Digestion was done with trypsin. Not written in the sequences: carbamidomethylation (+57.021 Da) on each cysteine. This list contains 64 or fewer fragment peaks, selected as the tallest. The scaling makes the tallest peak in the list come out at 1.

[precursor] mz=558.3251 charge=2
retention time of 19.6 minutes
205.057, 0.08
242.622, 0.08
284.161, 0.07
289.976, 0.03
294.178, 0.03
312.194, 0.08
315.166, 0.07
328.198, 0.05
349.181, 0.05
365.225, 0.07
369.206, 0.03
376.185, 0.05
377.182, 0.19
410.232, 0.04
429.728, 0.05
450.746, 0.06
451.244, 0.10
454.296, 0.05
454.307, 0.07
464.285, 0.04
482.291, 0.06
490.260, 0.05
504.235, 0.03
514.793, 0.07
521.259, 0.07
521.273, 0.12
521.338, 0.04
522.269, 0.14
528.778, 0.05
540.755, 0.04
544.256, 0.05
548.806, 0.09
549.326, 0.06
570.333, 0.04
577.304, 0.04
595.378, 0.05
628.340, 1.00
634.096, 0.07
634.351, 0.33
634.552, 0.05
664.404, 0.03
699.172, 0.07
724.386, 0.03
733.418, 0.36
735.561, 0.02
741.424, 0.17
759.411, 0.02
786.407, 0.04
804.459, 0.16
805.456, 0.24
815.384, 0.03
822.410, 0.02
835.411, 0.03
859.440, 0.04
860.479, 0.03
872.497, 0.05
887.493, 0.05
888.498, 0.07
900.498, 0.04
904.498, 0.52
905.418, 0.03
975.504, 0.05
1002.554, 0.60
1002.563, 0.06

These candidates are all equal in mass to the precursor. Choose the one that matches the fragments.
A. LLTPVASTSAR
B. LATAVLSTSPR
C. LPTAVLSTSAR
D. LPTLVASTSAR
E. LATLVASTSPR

Choose C, LPTAVLSTSAR. b and y ions matched in the spectrum: 3 for A, 1 for B, 8 for C, 5 for D and 1 for E.

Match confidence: firm, 99%
Matched peaks:
- 1002.554: y10
- 733.418: y7
- 634.351: y6
- 804.459: y8
- 521.273: y5
- 312.194: b3
- 365.225: b4-H2O
- 549.326: precursor-H2O^2
- 482.291: b5
- 887.493: y9-H2O
- 595.378: b6
- 464.285: b5-H2O
- 294.178: b3-H2O
- 664.404: b7-H2O
- 504.235: y5-NH3